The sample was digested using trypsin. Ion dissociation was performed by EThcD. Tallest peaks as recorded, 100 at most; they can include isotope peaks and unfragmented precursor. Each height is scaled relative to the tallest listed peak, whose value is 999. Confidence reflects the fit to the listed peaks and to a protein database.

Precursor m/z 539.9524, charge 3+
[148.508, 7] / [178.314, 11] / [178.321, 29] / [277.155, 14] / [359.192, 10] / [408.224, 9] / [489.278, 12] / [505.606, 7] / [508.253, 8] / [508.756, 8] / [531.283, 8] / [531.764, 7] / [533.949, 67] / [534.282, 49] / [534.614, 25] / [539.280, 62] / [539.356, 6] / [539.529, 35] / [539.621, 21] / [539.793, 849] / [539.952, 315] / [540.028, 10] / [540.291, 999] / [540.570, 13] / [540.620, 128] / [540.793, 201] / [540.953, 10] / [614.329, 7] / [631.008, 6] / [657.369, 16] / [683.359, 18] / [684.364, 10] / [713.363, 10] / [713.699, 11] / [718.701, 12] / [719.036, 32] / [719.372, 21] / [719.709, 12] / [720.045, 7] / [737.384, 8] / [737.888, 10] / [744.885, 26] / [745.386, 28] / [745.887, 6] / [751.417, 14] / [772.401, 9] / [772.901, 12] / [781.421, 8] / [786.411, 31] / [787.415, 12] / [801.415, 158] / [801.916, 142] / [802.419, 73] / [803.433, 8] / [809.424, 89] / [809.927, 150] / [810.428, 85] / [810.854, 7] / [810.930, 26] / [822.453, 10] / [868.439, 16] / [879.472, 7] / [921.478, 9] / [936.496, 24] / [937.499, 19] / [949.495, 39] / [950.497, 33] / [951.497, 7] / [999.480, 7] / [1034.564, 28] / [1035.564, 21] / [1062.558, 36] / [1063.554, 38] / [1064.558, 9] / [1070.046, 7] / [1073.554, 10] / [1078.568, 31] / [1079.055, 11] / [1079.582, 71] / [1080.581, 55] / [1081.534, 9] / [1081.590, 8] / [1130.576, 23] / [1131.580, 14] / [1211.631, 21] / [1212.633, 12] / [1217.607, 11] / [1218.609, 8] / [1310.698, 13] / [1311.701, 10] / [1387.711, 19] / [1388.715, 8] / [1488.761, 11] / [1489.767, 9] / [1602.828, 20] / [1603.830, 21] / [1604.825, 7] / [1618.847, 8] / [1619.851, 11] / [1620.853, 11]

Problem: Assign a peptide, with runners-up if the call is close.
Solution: QYVLVMAGGHGSLGTK (almost certain)

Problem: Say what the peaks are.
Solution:
508.253 → y11(2+)
614.329 → y13(2+)
489.278 → z5
683.359 → z7
868.439 → z10
999.480 → z11
1211.631 → z13
1310.698 → z14
737.384 → z15(2+)
408.224 → c3
751.417 → c6
822.453 → c7
879.472 → c8
936.496 → c9
1073.554 → c10
1130.576 → c11
1217.607 → c12
1387.711 → c14
1488.761 → c15
744.885 → c15(2+)
684.364 → z7+1
1212.633 → z13+1
1311.701 → z14+1
533.949 → precursor-18(3+)
539.952 → precursor(3+)
809.424 → precursor(2+)
359.192 → internal SLGT
508.756 → y11(2+) 13C
534.282 → precursor-18(3+) 13C
534.614 → precursor-18(3+) 13C2
737.888 → z15(2+) 13C
745.386 → c15(2+) 13C
745.887 → c15(2+) 13C2
809.927 → precursor(2+) 13C
810.428 → precursor(2+) 13C2
810.930 → precursor(2+) 13C3
937.499 → c9 13C
1131.580 → c11 13C
1218.609 → c12 13C
1388.715 → c14 13C
1489.767 → c15 13C